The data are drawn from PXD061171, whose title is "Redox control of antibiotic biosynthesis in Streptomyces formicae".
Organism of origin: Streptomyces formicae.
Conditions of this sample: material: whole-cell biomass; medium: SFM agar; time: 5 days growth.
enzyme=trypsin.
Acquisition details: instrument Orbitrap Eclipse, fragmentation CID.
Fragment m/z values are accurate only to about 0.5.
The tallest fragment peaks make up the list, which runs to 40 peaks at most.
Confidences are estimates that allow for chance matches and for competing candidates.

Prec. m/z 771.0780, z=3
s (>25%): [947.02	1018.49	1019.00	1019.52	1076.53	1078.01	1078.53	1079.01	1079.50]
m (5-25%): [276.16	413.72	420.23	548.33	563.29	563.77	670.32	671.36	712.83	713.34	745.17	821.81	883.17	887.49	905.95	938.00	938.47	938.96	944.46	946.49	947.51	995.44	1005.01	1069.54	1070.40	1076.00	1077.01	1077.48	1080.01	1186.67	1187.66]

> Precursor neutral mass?
With 1.00728 as the proton mass, (m/z − 1.00728) × 3 = 2310.212 Da.

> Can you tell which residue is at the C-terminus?
R, arginine.

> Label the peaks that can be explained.
y2 +TR 276.16 | y6 670.32 | y7++ +R 413.72 | y10++ +LGE 563.77 | y13++ +GLE 713.34 | y17++ 946.49 | b1 +[TMTpro]-D 420.23 | b2 +Q 548.33 | b5 +PLE 887.49 | b6 +G 944.46 | b8 +LE 1186.67 | b12++ 821.81 | b14++ +PA 905.95 | b16++ +PE 1019.00 | b17++ +T 1069.54 | y8-NH3 938.47 | y9-NH3 995.44 | b8 isotope 1187.66

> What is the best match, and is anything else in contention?
1. [TMTpro]-DQPLEGLELGERPAPETR 99%

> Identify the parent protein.
Putative dehydrogenase (KY5_5404, A0A291QFN7), residues 12 to 29.

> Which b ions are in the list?
b1, b2, b5, b6, b8, b12, b14, b16 and b17.